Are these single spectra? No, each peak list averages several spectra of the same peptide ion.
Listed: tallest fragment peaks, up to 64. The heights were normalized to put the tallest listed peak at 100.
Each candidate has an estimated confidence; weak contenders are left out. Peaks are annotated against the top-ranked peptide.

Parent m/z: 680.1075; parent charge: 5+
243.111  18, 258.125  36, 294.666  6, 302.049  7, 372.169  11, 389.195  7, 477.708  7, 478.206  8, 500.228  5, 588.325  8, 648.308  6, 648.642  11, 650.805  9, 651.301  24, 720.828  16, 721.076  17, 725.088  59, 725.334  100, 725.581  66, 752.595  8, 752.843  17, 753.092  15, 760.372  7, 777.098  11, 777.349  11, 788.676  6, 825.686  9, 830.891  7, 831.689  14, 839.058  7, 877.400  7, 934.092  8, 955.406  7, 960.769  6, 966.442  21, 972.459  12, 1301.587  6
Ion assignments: 588.325 (y6), 294.666 (y6^2), 760.372 (y8), 1301.587 (y14), 651.301 (y14^2), 830.891 (y18^2), 972.459 (y20^2), 648.642 (y20^3), 839.058 (y25^3), 934.092 (y28^3), 966.442 (y29^3), 258.125 (b2), 372.169 (b3), 500.228 (b4)
Peptide: AWNQPGNNGQDRDPWGSSKPGGNSEGN[Deamidated]GNKGGR (prob. 0.90)
From protein: Modulator of FtsH protease HflK (hflK, P0ABC7) | Location: 2-34

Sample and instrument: The sample is from Escherichia coli. MS/MS fragmentation: HCD.